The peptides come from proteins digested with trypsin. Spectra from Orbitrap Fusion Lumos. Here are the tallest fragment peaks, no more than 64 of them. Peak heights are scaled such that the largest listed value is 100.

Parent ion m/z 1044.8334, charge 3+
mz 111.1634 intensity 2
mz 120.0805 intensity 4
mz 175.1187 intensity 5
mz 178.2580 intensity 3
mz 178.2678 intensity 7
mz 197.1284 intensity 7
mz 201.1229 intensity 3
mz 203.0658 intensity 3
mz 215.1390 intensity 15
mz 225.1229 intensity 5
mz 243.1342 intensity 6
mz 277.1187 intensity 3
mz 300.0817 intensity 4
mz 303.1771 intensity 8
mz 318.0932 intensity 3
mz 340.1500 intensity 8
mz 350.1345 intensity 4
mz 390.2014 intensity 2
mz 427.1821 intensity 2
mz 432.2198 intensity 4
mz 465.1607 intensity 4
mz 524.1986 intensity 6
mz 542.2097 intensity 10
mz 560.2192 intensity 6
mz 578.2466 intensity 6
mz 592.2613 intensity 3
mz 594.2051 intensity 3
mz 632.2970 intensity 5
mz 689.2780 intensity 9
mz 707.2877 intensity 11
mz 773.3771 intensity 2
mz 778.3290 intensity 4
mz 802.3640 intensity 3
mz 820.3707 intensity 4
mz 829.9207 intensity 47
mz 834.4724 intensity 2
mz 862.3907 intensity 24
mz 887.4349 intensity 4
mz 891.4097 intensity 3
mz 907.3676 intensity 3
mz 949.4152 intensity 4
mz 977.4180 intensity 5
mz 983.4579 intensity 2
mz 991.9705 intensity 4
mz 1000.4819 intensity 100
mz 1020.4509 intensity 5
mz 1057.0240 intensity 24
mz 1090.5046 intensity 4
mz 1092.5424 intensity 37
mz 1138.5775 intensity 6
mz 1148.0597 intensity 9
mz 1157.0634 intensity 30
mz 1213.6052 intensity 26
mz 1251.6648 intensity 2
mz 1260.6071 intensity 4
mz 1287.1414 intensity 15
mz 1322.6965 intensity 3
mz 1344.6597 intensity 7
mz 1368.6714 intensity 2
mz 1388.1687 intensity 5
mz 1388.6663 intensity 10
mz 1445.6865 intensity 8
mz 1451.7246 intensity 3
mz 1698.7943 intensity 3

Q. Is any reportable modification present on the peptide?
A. Negative.

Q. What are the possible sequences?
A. EIDSDFLEAIPEDIREGILDTEAEEQR
Conf.: confident

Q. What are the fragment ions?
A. y17++ 1000.4819; y14++ 829.9207; y19++ 1092.5424; y20++ 1157.0634; y21++ 1213.6052; y18++ 1057.0240; y7 862.3907; a2 215.1390; y22++ 1287.1414; b6 707.2877; y24++ iso1 1388.6663; b5-H2O 542.2097; y20-H2O++ 1148.0597; b6-H2O 689.2780; y2 303.1771; y25++ 1445.6865; b3-H2O 340.1500; y23++ 1344.6597; b5 560.2192; b2 243.1342; y1 175.1187; y5 632.2970; y8 977.4180; y24++ 1388.1687; b2-H2O 225.1229; b9 1020.4509; internal DSDF 465.1607; y17-NH3++ 991.9705; y15++ 887.4349; y9 1090.5046; Imm-F 120.0805; internal DSD-H2O 300.0817; internal SDF 350.1345; b7 820.3707; b8 949.4152; y11 1260.6071; y3 432.2198; internal DSD 318.0932; b7-H2O 802.3640; internal DS 203.0658; y13++ 773.3771; internal FLE 390.2014; b4-H2O 427.1821